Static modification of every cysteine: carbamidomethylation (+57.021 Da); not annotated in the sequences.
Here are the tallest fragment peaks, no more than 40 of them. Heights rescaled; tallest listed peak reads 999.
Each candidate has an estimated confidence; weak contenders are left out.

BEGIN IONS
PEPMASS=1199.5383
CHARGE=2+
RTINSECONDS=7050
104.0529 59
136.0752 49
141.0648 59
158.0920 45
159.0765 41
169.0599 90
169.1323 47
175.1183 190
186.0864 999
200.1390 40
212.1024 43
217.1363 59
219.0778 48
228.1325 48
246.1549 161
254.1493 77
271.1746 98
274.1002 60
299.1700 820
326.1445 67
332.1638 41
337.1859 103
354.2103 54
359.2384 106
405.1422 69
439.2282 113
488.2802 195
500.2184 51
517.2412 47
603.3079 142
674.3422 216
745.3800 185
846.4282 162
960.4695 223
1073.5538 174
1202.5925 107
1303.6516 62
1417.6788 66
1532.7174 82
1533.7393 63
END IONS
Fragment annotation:
  175.1183 y1+ +R
  246.1549 y2+ +A
  359.2384 y3+ +L
  488.2802 y4+ +E
  603.3079 y5+ +D
  674.3422 y6+ +A
  745.3800 y7+ +A
  846.4282 y8+ +T
  960.4695 y9+ +N
  1073.5538 y10+ +L
  1202.5925 y11+ +E
  1303.6516 y12+ +T
  1417.6788 y13+ +N
  1532.7174 y14+ +D
  186.0864 b2+ +AN
  299.1700 b3+ +L
  517.2412 b5+ +MS
  169.0599 b2-NH3+
  500.2184 b5-NH3+
  158.0920 a2+
  271.1746 a3+
  141.0648 SA-H2O internal
  159.0765 SA internal
  200.1390 NL-CO internal
  219.0778 MS internal
  228.1325 NL internal
  274.1002 SAD internal
  332.1638 LMS internal
  405.1422 MSAD internal
  104.0529 Imm-M
  136.0752 Imm-Y
Candidate peptides: {"ANLMSADYDNTELNTAADELAR": "99%"}
Elemental formula: C98H156N28O40S; Calculated mass: 2397.0754 Da; Share of listed intensity explained: 88%; Backbone bonds with an ion: 17 of 21; Neutral mass: 2397.062 Da

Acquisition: The protein sample was treated with trypsin for digestion. MS2 spectra: HCD, acquired on Q Exactive.